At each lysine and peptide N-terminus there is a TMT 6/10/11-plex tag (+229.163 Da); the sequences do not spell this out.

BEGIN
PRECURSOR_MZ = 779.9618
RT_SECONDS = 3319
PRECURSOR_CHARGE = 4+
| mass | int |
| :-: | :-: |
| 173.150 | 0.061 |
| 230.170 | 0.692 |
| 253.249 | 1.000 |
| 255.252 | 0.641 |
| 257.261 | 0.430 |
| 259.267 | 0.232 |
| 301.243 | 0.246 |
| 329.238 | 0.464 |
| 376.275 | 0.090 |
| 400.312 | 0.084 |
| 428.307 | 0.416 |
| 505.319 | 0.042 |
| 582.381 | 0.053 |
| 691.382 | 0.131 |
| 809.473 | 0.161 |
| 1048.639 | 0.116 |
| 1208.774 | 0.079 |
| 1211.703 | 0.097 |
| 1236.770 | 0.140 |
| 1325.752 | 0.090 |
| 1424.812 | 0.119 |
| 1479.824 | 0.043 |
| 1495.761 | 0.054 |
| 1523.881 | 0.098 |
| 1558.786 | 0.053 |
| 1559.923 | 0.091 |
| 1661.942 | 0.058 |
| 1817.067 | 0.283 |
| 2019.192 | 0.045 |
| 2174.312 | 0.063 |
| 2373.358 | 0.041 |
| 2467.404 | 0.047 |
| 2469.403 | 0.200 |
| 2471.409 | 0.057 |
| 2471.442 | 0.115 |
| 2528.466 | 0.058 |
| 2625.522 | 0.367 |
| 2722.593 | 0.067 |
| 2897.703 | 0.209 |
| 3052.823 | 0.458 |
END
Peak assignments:
m/z 376.28: y1
m/z 505.32: y2
m/z 691.38: y4
m/z 1048.64: y5
m/z 1211.70: y6
m/z 1325.75: y7
m/z 1424.81: y8
m/z 1523.88: y9
m/z 329.24: b1
m/z 428.31: b2
m/z 582.38: b4
m/z 1236.77: b8
m/z 1817.07: y12-CH4SO
m/z 2174.31: y13-CH4SO
m/z 2471.44: y16-CH4SO
m/z 2528.47: y17-CH4SO
m/z 2625.52: y18-CH4SO
m/z 301.24: a1
m/z 400.31: a2
m/z 1208.77: a8
m/z 809.47: int(PGPAEK)
m/z 230.17: cleaved tag
Rank 1: VVPGPAEKPM[+15.9949]IVVNYKGEEK
Estimated confidence: high
Mods: oxidation on M10
Backbone bonds with an ion: 12 of 19
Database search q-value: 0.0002
Species: Pisum sativum
Observed mass: 3115.818 Da
Residues the ladder does not order: P3-G4, P5-K8, P9-I11, G17-E18

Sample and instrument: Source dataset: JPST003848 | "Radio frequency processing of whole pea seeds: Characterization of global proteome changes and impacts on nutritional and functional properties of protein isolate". organism=Lathyrus oleraceus subsp. oleraceus. Experimental condition: material: seed protein isolate. Protein cleavage by trypsin. Spectra were acquired on Q Exactive.